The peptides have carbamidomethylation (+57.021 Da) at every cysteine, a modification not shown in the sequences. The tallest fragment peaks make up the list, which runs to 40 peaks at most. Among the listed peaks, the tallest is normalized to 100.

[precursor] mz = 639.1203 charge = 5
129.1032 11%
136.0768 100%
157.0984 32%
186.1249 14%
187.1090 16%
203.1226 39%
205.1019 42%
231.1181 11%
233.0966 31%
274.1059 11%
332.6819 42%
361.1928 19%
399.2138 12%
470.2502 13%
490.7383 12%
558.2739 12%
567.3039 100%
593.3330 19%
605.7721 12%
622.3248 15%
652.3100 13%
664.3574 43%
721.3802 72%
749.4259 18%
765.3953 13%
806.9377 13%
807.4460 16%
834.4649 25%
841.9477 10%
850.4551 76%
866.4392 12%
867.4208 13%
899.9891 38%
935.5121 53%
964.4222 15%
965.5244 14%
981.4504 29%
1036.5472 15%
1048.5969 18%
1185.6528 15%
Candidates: {"QPGKLDMNNYTMVSDALQHITIGPPAHSR": "probable"}
Formula: C137H219N41O43S2; Mass error: -0.0 ppm; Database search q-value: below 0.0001; From protein: Rho GTPase-activating protein 190 isoform X1 (LOC113498072, A0A7E5VZJ4); Protein positions: 1126-1154; Order not shown by the fragments: Q1-M12, A16-Q18, H27-R29
Ion assignments: y3 = 399.2138, y4 = 470.2502, y5 = 567.3039, y6 = 664.3574, y6²⁺ = 332.6819, y7 = 721.3802, y7²⁺ = 361.1928, y8 = 834.4649, y9 = 935.5121, y10 = 1048.5969, y11 = 1185.6528, y11²⁺ = 593.3330, y14²⁺ = 749.4259, y15²⁺ = 806.9377, y16²⁺ = 850.4551, y17²⁺ = 899.9891, y16-NH3²⁺ = 841.9477, b6-NH3 = 622.3248, b9-NH3 = 981.4504, b9-H2O²⁺ = 490.7383, GK internal = 186.1249, VS internal = 187.1090, MV-CO internal = 203.1226, TM-CO internal = 205.1019, MV internal = 231.1181, TM internal = 233.0966, SDA internal = 274.1059, immonium Y = 136.0768, y15²⁺+i = 807.4460

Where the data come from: Taxonomy: Trichoplusia ni. Sample conditions: strain: High Five cells; material: purified recombinant human UBR4/KCMF1/CALM1 complex with copurified insect proteins; extract: HisTrap affinity and size-exclusion purification. Protein cleavage by trypsin. Mass spectrometer: Orbitrap Exploris 480. Fragmentation method: HCD.